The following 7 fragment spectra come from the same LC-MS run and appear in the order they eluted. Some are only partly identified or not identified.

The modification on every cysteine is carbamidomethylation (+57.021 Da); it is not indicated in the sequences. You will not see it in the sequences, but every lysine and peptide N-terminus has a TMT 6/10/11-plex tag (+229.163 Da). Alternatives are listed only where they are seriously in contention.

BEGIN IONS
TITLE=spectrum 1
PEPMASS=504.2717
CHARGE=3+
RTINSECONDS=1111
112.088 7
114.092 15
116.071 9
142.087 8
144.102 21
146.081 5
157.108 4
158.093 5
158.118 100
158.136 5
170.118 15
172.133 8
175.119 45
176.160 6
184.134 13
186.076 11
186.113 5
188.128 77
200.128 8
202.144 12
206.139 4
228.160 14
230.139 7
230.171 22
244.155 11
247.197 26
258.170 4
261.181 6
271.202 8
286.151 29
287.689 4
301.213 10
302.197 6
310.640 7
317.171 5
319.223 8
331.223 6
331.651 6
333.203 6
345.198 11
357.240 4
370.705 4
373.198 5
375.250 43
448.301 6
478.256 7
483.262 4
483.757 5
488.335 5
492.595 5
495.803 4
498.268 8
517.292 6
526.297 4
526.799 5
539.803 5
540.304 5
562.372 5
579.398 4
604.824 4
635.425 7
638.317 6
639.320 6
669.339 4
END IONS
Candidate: DKEPLQER, carrying a calcium ion in place of two protons (+37.947 Da) at an undetermined site
Probability correct: 30%
Other candidates: anything else, 70%
Peaks accounted for: [(112.088, "imm(R-NH3)"), (157.108, "y1-H2O"), (158.093, "y1-NH3"), (175.119, "y1"), (230.171, "intact tag"), (286.151, "y2-H2O"), (345.198, "b1"), (483.757, "b4++"), (498.268, "precursor-H2O+++"), (540.304, "b5++")]

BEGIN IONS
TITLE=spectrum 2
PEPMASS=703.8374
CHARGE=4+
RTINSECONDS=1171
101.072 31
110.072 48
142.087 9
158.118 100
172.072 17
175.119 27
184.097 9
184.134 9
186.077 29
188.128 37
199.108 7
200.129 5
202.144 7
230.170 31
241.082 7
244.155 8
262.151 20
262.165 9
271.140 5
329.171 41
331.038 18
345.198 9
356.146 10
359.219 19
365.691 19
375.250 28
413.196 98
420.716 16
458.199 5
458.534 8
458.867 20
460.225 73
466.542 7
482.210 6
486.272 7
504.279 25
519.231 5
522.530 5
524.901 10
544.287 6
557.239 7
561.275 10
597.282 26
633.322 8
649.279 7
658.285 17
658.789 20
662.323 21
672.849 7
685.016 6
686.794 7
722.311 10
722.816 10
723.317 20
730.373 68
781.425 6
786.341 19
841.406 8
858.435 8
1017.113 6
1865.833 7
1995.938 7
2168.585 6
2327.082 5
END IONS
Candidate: DN[Deamidated]HHQGSHGDGAQVNGIQPEEISR
Probability correct: 99%
Modifications: deamidation on N2
Peaks accounted for: [(101.072, "imm(Q)"), (110.072, "imm(H)"), (175.119, "y1"), (230.170, "intact tag"), (262.151, "y2"), (271.140, "VNG internal"), (345.198, "b1"), (356.146, "PEE internal"), (365.691, "y6++"), (420.716, "y7-H2O++"), (458.199, "b11+++"), (458.534, "b11+++ isotope"), (460.225, "b2"), (486.272, "y4-H2O"), (504.279, "y4"), (597.282, "b3"), (633.322, "y5"), (649.279, "b10-H2O++"), (658.285, "b10++"), (658.789, "b10++ isotope"), (686.794, "b11++"), (722.311, "b12++"), (722.816, "b12++ isotope"), (730.373, "y6"), (786.341, "b13++"), (841.406, "y7-NH3"), (858.435, "y7")]

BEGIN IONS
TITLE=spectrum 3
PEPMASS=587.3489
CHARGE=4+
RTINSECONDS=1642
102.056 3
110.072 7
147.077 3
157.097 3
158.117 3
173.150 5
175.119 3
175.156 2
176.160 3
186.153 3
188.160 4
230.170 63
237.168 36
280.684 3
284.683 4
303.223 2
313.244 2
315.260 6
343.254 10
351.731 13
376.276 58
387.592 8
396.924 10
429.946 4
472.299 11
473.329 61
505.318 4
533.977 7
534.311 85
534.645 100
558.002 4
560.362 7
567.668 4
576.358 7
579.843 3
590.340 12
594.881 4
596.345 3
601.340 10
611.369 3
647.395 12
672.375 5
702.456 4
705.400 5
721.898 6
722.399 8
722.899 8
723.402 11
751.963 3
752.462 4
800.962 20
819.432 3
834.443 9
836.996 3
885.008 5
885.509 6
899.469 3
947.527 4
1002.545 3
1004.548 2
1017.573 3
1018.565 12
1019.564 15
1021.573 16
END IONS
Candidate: KDKEVTDD[Dehydrated]VSSPK
Probability correct: 70%
Other candidates: KDKEVTD[Dehydrated]DVSSPK, 20%; anything else, 10%
Same sequence; the site is what is uncertain.
Peaks accounted for (first sequence): [(102.056, "imm(E)"), (230.170, "intact tag"), (237.168, "y2++"), (280.684, "y3++"), (351.731, "b2++"), (376.276, "y1"), (396.924, "b4+++"), (429.946, "b5+++"), (473.329, "y2"), (534.311, "b8+++"), (534.645, "b8+++ isotope"), (560.362, "y3"), (594.881, "b4++"), (596.345, "b10+++"), (647.395, "y4"), (702.456, "b2"), (800.962, "b8++"), (885.008, "b10-H2O++"), (885.509, "b10-H2O++ isotope")]

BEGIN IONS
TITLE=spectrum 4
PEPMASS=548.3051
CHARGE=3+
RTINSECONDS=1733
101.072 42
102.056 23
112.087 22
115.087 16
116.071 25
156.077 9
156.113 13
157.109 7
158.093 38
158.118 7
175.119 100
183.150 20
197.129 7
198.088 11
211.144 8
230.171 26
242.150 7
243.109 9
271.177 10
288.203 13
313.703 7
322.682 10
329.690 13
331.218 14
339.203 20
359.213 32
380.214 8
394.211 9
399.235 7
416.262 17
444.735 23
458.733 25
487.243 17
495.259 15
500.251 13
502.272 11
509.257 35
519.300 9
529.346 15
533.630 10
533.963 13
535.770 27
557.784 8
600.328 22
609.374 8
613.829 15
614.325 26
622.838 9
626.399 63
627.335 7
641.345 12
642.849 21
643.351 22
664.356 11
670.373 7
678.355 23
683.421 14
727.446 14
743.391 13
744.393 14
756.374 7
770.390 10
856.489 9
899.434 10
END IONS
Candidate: EE[Methyl]REETPIQLR
Probability correct: 85%
Other candidates: anything else, 15%
Modifications: methylation on E2
Peaks accounted for: [(101.072, "imm(Q)"), (102.056, "imm(E)"), (112.087, "imm(R-NH3)"), (157.109, "y1-H2O"), (158.093, "y1-NH3"), (175.119, "y1"), (183.150, "PI-CO internal"), (211.144, "PI internal"), (230.171, "intact tag"), (242.150, "IQ internal"), (271.177, "y2-NH3"), (288.203, "y2"), (313.703, "y5++"), (329.690, "b3++"), (331.218, "a1"), (339.203, "PIQ internal"), (359.213, "b1"), (394.211, "b4++"), (399.235, "y3-NH3"), (416.262, "y3"), (458.733, "b5++"), (500.251, "b6-H2O++"), (502.272, "b2"), (509.257, "b6++"), (529.346, "y4"), (557.784, "b7++"), (609.374, "y5-NH3"), (614.325, "b8++"), (626.399, "y5"), (641.345, "b3-NH3"), (642.849, "y10++"), (643.351, "y10++ isotope"), (678.355, "b9++"), (727.446, "y6"), (770.390, "b4-NH3"), (856.489, "y7"), (899.434, "b5-NH3")]

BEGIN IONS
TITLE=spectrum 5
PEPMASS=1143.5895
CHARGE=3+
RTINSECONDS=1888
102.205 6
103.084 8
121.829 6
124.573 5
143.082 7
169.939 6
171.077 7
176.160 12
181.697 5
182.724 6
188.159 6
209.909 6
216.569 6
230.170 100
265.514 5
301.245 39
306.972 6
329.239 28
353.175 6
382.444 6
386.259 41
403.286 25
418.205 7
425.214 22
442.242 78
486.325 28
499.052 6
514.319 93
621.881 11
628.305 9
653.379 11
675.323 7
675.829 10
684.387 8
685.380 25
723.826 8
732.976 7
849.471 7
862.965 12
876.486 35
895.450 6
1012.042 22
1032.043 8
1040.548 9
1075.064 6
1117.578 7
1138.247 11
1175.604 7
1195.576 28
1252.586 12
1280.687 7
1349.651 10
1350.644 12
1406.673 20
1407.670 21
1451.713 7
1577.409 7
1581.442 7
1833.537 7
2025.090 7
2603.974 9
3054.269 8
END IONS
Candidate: VGQP[Oxidation]GP[Oxidation]P[Oxidation]GEDGVKGLQGPP[Oxidation]GPTGQAGEP[Oxidation]GPR
Probability correct: 30%
Other candidates: anything else, 70%
Peaks accounted for: [(143.082, "P[Oxidation]G-CO internal"), (171.077, "P[Oxidation]G internal"), (230.170, "intact tag"), (301.245, "a1"), (329.239, "b1"), (386.259, "b2"), (425.214, "y4-NH3"), (442.242, "y4"), (486.325, "a3"), (514.319, "b3"), (628.305, "y6"), (675.323, "y14++"), (675.829, "y14++ isotope"), (684.387, "b5"), (862.965, "b13++"), (1012.042, "b16++"), (1032.043, "b17-NH3++"), (1040.548, "b17++"), (1252.586, "y13"), (1349.651, "y14"), (1350.644, "b12-NH3"), (1406.673, "y15"), (1407.670, "y15 isotope")]

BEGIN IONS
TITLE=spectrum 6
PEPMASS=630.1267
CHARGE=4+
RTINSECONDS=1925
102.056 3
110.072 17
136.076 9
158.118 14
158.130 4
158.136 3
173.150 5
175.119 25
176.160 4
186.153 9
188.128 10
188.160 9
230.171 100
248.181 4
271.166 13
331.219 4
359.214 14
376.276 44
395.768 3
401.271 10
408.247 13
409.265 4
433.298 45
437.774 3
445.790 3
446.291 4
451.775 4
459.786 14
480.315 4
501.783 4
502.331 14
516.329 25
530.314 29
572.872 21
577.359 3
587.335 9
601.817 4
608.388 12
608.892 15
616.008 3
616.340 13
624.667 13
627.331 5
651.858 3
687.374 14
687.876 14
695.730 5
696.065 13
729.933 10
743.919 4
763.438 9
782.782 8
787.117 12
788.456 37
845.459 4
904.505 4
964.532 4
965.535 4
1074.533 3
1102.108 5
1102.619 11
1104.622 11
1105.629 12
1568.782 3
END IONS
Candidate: ETKTLLAAGDKDGD[Dehydrated]GK
Probability correct: 70%
Other candidates: ETKTLLAAGDKD[Dehydrated]GDGK, 15%; anything else, 15%
Same sequence; the site is what is uncertain.
Peaks accounted for (first sequence): [(102.056, "imm(E)"), (230.171, "intact tag"), (331.219, "a1"), (359.214, "b1"), (376.276, "y1"), (409.265, "b3++"), (433.298, "y2"), (459.786, "b4++"), (516.329, "b5++"), (530.314, "y3"), (572.872, "b6++"), (587.335, "y4"), (608.388, "b7++"), (608.892, "b7++ isotope"), (616.340, "y8++"), (627.331, "KDGD[Dehydrated] internal"), (651.858, "y9++"), (687.374, "y10++"), (687.876, "y10++ isotope"), (695.730, "b14+++"), (729.933, "b10++"), (743.919, "y11++")]

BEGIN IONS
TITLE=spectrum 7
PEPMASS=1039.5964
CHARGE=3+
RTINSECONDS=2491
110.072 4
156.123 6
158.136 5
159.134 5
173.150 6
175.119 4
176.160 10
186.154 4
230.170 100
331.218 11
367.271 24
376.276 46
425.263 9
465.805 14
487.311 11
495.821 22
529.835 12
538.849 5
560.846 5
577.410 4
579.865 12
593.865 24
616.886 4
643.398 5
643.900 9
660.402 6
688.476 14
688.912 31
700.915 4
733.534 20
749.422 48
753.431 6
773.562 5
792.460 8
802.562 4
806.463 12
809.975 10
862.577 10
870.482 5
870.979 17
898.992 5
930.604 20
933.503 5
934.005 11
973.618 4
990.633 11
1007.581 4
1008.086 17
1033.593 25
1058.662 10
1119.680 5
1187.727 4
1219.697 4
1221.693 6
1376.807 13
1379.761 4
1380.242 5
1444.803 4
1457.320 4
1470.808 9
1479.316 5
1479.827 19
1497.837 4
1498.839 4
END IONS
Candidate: unidentified

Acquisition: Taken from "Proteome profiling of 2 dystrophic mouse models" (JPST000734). Source organism: Mus musculus. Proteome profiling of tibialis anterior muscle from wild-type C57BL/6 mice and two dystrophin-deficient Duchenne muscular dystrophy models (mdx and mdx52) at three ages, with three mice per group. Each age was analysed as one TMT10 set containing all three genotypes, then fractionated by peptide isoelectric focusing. Sample details: strain: C57BL/6 background; material: tibialis anterior muscle; health: mixed: healthy and Duchenne muscular dystrophy models; time: 80 weeks of age; multiplexed genotypes: wild type, mdx, mdx52 (3 mice each); fraction: IEF fraction 62. Proteolytic enzyme: trypsin. Acquisition: HCD on Q Exactive.